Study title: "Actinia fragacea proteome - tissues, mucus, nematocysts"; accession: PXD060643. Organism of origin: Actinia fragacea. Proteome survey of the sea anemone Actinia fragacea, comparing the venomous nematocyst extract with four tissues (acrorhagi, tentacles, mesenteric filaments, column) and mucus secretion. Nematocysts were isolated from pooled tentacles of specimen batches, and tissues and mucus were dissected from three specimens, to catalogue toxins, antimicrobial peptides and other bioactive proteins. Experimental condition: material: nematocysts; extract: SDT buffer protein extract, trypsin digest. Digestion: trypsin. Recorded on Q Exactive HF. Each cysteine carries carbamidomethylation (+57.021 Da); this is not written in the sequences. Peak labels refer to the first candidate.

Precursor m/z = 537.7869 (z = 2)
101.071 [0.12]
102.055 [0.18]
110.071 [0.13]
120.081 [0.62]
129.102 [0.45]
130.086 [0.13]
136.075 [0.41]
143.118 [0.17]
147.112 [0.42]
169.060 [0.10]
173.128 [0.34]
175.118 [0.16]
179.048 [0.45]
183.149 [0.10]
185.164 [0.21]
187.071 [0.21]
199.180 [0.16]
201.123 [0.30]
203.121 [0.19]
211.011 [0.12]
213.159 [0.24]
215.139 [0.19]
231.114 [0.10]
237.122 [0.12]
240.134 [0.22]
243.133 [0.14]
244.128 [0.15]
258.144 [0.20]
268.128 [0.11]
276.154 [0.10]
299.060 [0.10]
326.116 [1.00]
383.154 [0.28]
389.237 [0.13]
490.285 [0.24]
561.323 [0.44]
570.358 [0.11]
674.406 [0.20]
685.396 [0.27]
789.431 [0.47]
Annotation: y1+ +K 147.11 | y2+ +E 276.15 | y3+ +L 389.24 | y4+ +T 490.29 | y5+ +A 561.32 | y6+ +L 674.41 | y7+ +D 789.43 | b2+ +EG 187.07 | y1-H2O+ 129.10 | y1-NH3+ 130.09 | b2-H2O+ 169.06 | b3-H2O+ 268.13 | b4-H2O+ 383.15 | a1+ 102.06 | a3+ 258.14
Matches:
1) EGVDLATLEK - 0.99
Calculated monoisotopic mass: 1073.5605 Da
Mass error: -1.1 ppm
Share of listed intensity explained: 38%
Cleavages seen: 8 of 9
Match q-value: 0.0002